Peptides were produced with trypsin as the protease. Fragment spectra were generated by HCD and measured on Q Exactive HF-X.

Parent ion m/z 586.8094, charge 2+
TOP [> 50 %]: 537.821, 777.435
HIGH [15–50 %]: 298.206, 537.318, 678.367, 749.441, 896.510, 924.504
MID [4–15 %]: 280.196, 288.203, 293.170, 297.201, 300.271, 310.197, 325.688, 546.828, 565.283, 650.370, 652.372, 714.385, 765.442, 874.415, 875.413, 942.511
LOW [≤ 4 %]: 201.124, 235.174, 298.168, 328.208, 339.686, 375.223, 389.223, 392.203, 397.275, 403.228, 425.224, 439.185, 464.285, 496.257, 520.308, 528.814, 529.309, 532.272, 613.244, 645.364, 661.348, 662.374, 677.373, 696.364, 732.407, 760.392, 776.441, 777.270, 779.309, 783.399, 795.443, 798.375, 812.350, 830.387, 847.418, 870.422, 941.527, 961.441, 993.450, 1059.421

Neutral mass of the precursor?
The m/z less the proton mass (1.00728), all multiplied by 2, is 1171.604 Da.

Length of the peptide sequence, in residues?
9 residues long.

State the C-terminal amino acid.
The residue is lysine (K).

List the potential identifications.
FR(+6)DAS(ph)LVFK(+4)
Assignment confidence: very strong
Other possibilities: none found

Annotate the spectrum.
- 298.206: y2
- 397.275: y3
- 310.197: b2
- 425.224: b3
- 496.257: b4
- 875.413: b7
- 280.196: y2-H2O
- 765.442: y7-H3PO4
- 464.285: y8-H3PO4^2
- 293.170: b2-NH3
- 565.283: b5-H3PO4
- 678.367: b6-H3PO4
- 339.686: b6-H3PO4^2
- 777.435: b7-H3PO4
- 389.223: b7-H3PO4^2
- 924.504: b8-H3PO4
- 847.418: a7
- 537.821: p-H3PO4^2